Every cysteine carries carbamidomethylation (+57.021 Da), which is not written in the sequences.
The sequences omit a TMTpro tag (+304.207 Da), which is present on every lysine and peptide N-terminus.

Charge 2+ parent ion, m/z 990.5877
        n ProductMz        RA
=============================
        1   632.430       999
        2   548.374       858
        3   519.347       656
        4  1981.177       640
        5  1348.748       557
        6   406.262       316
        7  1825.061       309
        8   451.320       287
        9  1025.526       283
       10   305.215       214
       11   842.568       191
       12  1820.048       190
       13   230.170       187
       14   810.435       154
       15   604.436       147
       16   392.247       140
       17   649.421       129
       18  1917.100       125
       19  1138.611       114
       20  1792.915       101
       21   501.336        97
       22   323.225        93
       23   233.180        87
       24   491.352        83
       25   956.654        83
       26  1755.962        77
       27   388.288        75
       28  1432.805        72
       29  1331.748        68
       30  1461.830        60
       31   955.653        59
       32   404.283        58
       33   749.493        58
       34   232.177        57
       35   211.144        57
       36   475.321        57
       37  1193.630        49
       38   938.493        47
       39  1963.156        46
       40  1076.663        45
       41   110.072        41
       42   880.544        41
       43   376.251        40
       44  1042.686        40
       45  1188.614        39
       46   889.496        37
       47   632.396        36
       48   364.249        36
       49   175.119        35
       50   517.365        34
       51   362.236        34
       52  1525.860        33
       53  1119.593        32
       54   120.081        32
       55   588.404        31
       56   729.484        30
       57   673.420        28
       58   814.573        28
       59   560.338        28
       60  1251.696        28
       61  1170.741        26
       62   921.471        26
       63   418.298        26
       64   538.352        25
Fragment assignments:
451.320 → y1 +K
548.374 → y2 +P
649.421 → y3 +T
938.493 → y5 +Q[Deamidated]C
1025.526 → y6 +S
1138.611 → y7 +I
1251.696 → y8 +L
1348.748 → y9 +P
1461.830 → y10 +I
406.262 → b1 +T
519.347 → b2 +I
632.430 → b3 +I
729.484 → b4 +P
842.568 → b5 +L
955.653 → b6 +I
1042.686 → b7 +S
1331.748 → b9 +Q[Deamidated]C
1432.805 → b10 +T
632.396 → y3-NH3
921.471 → y5-NH3
501.336 → b2-H2O
491.352 → a2
604.436 → a3
814.573 → a5
211.144 → int. IP
305.215 → intact tag
Peptide call: TIIPLISQ[Deamidated]CTPK
Estimated confidence: moderate

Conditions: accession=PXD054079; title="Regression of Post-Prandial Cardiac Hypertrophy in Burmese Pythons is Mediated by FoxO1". Species of origin: Python bivittatus. Sample conditions: material: heart ventricle tissue; mixed: pooled feeding timepoints (TMT multiplex). Digest: trypsin. Instrument used: Q Exactive HF-X. Multiply charged fragments may be listed at their singly charged m/z, since the data were charge-deconvoluted.